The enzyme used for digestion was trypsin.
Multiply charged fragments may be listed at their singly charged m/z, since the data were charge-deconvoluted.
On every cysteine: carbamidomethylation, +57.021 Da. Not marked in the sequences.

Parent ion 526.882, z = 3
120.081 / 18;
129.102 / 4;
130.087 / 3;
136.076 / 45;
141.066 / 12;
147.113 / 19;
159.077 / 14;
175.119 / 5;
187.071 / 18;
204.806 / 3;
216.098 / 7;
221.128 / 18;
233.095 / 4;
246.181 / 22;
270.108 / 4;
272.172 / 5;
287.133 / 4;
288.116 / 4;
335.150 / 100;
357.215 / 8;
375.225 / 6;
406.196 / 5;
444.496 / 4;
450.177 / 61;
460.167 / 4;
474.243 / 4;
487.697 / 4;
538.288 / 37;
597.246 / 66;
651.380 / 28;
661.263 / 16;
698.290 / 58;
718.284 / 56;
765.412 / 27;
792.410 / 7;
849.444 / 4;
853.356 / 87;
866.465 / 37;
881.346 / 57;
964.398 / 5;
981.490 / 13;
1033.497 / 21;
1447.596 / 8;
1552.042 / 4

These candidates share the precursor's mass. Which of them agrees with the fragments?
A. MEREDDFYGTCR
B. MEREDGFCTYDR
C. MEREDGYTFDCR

C, i.e. MEREDGYTFDCR. Matched fragment ions of the b and y series: 4 for A, 4 for B and 9 for C.

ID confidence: 99%
What each peak is: 120.08 imm. F | 136.08 imm. Y | 175.12 y1 | 233.10 a2 | 335.15 y2 | 450.18 y3 | 597.25 y4 | 661.26 b5 | 698.29 y5 | 718.28 b6 | 853.36 a7 | 881.35 b7 | 1447.60 y11